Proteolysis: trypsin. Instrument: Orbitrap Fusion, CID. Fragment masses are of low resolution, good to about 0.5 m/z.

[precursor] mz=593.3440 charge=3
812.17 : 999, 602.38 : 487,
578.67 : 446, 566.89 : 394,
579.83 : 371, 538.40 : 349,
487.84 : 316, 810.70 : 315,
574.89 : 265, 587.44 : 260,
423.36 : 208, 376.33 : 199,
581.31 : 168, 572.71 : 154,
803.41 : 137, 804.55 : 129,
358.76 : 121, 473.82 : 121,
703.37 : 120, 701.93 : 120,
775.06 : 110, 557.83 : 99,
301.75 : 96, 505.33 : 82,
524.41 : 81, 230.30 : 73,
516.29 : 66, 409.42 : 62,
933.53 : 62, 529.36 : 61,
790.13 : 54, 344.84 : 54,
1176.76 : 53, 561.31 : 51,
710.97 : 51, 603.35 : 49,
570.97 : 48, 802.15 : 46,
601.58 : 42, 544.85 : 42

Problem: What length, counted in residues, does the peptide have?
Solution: The peptide is 9 residues long.

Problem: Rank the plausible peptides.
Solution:
  (+229.16)-K(+229.16)EEETTPEK(+229.16) 99%

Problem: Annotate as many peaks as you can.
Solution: [(602.38, "y3"), (538.40, "b5^2+"), (487.84, "b4^2+"), (587.44, "b1"), (423.36, "b3^2+"), (376.33, "y1"), (358.76, "b2^2+"), (703.37, "y4"), (701.93, "b8^2+"), (301.75, "y3^2+"), (505.33, "y2"), (933.53, "y6"), (529.36, "b5-18^2+"), (1176.76, "b6"), (603.35, "y3 13C")]

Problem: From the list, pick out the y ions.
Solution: y1, y2, y3, y4 and y6.